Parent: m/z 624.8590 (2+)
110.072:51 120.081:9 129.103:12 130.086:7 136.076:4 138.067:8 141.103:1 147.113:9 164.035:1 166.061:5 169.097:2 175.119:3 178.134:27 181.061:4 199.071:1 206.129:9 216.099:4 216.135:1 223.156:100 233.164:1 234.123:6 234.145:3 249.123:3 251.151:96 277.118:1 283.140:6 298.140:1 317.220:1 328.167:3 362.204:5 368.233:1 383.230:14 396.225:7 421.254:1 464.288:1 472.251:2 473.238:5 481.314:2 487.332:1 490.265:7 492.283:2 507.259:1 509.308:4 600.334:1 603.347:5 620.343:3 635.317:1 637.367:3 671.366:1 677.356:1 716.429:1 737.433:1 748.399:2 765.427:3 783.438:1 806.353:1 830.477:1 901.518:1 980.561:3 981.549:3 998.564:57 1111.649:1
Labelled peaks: y1+ +K at 147.113, y2+ +S at 234.145, y4+ +GA at 362.204, y5+ +Q at 490.265, y6+ +L at 603.347, y7+ +L at 716.429, y8+ +N at 830.477, y9+ +A at 901.518, y10+ +P at 998.564, y11+ +L at 1111.649, b2+ +HL at 251.151, y1-H2O+ at 129.103, y1-NH3+ at 130.086, y2-H2O+ at 216.135, y5-H2O+ at 472.251, y5-NH3+ at 473.238, y10-H2O+ at 980.561, a2+ at 223.156, internal-PA-CO at 141.103, internal-PA at 169.097, internal-GAS at 216.099, internal-PAN at 283.140, internal-LPAN at 396.225, internal-PANLL at 509.308, internal-PANLLQ at 637.367, imm. H at 110.072
ID: HLPANLLQGASK
ID confidence: 0.99
Modifications: none
Molecular formula: C55H93N17O16
Theoretical neutral mass: 1247.6986 Da
Error: +3.9 ppm
Backbone bonds with an ion: 10 of 11
Protein match: Leucine-rich alpha-2-glycoprotein (LRG1, P02750)
Organism: Homo sapiens

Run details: The sample is from Homo sapiens. MS/MS fragmentation: HCD.